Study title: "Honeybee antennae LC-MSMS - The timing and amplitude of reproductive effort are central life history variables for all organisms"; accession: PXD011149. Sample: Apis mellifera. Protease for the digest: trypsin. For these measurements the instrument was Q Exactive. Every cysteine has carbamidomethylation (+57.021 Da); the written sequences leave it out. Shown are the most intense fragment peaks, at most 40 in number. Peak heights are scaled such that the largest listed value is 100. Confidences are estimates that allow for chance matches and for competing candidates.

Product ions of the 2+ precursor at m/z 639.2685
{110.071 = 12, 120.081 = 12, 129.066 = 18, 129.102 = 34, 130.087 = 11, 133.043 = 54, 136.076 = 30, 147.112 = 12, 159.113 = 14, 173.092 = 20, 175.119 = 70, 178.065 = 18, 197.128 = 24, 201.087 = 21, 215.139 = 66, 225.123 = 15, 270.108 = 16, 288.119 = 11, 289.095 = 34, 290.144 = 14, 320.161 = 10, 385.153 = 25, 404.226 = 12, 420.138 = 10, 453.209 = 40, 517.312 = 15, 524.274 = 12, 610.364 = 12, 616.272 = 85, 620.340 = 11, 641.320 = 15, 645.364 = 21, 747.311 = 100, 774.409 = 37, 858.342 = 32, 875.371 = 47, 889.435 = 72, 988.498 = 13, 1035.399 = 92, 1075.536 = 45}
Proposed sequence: EICQMYYDR [very strong]
Chemical formula: C54H80N14O18S2
Bond coverage: 7 of 8
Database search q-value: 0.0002
Precursor neutral mass: 1276.522 Da
Order not shown by the fragments: E1-I2
Peak assignments: 175.119 is y(1), 290.144 is y(2), 453.209 is y(3), 616.272 is y(4), 747.311 is y(5), 875.371 is y(6), 1035.399 is y(7), 858.342 is y(6)-NH3, 225.123 is b(2)-H2O, 385.153 is b(3)-H2O, 215.139 is a(2), 289.095 is int(CQ), 420.138 is int(CQM), 133.043 is imm C(cam), 136.076 is imm Y